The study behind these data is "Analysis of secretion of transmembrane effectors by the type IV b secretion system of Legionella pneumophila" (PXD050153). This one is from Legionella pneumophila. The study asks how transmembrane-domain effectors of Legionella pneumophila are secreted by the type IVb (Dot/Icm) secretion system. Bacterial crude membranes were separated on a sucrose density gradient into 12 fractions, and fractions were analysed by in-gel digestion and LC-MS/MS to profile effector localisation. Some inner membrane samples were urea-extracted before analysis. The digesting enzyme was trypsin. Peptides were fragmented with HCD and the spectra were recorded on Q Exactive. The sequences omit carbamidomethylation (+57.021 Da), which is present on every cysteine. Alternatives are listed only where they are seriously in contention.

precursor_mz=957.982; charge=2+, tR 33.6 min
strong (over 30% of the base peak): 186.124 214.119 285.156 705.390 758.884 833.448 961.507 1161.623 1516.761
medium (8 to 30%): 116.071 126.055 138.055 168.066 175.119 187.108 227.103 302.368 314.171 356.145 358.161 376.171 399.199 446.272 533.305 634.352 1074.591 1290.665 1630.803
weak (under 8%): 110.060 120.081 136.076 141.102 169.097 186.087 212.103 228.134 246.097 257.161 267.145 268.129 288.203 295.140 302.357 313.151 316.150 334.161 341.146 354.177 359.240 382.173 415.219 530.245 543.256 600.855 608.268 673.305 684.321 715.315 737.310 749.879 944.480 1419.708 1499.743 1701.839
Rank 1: NVANPEESLQQATSSALR
Certainty: 0.99
Mods: none
Chemical formula: C78H131N25O31
Calculated monoisotopic mass: 1913.9443 Da
Organism: Legionella pneumophila
Cleavage: one end was not made by the enzyme
Ion assignments: 175.119: y1 | 288.203: y2 | 359.240: y3 | 446.272: y4 | 533.305: y5 | 634.352: y6 | 705.390: y7 | 833.448: y8 | 961.507: y9 | 1074.591: y10 | 1161.623: y11 | 1290.665: y12 | 1419.708: y13 | 1516.761: y14 | 758.884: y14++ | 1630.803: y15 | 1701.839: y16 | 214.119: b2 | 285.156: b3 | 399.199: b4 | 944.480: y9-NH3 | 1499.743: y14-NH3 | 749.879: y14-H2O++ | 267.145: b3-H2O | 268.129: b3-NH3 | 382.173: b4-NH3 | 608.268: b6-NH3 | 737.310: b7-NH3 | 186.124: a2 | 257.161: a3 | 186.087: AN internal | 212.103: NP internal | 227.103: PE internal | 341.146: NPE internal | 356.145: PEE internal | 684.321: PEESLQ internal